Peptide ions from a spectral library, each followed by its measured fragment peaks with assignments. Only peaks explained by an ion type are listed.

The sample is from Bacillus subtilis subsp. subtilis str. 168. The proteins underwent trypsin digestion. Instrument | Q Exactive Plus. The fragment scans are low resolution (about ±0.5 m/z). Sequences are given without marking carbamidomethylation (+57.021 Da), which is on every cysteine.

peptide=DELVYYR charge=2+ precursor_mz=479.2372
{175.07, 4} "y(1)"
{217.14, 10} "a(2)"
{226.92, 7} "b(2)-H2O"
{245.04, 55} "b(2)"
{338.34, 7} "y(2)"
{357.99, 67} "b(3)"
{359.06, 9} "b(3) isotope"
{429.26, 11} "a(4)"
{501.29, 100} "y(3)"
{502.34, 18} "y(3) isotope"
{600.30, 60} "y(4)"
{601.29, 2} "y(4) isotope"
{620.22, 7} "b(5)"
{713.39, 59} "y(5)"
{714.35, 3} "y(5) isotope"
How sure: 0.99

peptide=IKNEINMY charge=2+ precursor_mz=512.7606
{165.08, 7} "y(1)-NH3"
{182.04, 18} "y(1)"
{225.15, 11} "b(2)-NH3"
{242.12, 5} "b(2)"
{313.11, 12} "y(2)"
{427.09, 36} "y(3)"
{598.34, 63} "b(5)"
{669.36, 5} "y(5)"
{695.36, 5} "b(6)-NH3"
{712.42, 22} "b(6)"
{825.40, 8} "b(7)-H2O"
{843.49, 100} "b(7)"
{844.58, 7} "b(7) isotope"
How sure: 0.99